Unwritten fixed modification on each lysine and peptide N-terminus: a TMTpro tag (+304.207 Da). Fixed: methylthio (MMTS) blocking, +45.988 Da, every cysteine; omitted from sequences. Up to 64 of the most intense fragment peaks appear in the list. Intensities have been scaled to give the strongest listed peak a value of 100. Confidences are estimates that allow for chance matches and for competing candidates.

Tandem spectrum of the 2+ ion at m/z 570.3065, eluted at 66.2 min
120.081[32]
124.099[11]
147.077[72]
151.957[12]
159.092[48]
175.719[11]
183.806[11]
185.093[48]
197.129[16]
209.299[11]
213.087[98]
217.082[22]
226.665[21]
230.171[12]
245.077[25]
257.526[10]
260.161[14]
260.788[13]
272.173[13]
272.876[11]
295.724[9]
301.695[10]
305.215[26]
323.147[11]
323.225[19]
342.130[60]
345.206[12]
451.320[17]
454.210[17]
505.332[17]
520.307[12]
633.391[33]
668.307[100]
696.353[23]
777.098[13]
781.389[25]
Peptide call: CVDLVIQ - fairly high
Modified residues: only the fixed ones
Calculated mass: 1138.6051 Da
Mass error: -5.8 ppm
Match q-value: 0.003
Precursor neutral mass: 1138.598 Da
Specificity: one end was not made by the enzyme
Stretches of unproven order: V2-D3
What each peak is:
y1 147.08
y2 260.16
cleaved tag 305.22
b1 454.21
b3 668.31
b4 781.39

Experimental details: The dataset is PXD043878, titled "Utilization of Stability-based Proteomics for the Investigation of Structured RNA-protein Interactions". The sample is from Homo sapiens. Sample details: strain: LNCaP; material: nuclear lysate. Protease for the digest: trypsin. Spectra were acquired by HCD fragmentation; the instrument was Orbitrap Exploris 480.